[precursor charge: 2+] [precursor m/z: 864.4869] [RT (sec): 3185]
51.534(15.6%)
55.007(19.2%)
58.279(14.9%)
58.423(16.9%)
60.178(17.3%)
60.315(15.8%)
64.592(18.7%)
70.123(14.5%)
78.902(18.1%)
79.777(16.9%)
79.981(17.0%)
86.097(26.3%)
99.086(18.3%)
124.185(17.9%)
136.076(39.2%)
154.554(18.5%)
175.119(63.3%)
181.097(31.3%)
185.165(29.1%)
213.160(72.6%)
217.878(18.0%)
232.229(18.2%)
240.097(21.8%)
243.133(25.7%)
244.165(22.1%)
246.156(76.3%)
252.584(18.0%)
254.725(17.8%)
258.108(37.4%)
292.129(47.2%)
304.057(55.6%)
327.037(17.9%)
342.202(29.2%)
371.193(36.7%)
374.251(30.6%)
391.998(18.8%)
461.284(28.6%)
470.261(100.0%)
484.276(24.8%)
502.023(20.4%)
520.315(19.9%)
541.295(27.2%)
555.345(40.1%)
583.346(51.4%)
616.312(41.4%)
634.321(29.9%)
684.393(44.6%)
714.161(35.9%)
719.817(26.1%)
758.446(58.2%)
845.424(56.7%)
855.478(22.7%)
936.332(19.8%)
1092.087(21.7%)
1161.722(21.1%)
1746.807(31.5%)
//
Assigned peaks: 470.261 b4; 246.156 y2; 213.160 b2; 175.119 y1; 758.446 y7; 583.346 b5; 684.393 b6; 371.193 LEQ internal; 374.251 y3; 342.202 b3; 185.165 a2; 461.284 y4; 86.097 Imm-L/I; 484.276 LEQL internal; 855.478 precursor-H2O^2
Interpretation: VLEQLTGQTPVTSKAR
ID confidence: 99%
Modifications: none; Monoisotopic mass: 1726.9577 Da; Mass error: +0.9 ppm; Explained intensity: 40%; Backbone bonds with an ion: 10 of 15; Protein's organism: Cryptococcus neoformans; Observed mass: 1726.959 Da

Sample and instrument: Sampled organism(s): Cryptococcus neoformans VNI. Sample details: strain: clinical isolate 2807 (VNI); material: cytoplasmic protein extract of yeast cells; medium: minimal medium. Protease for the digest: trypsin. Instrument | Q Exactive HF.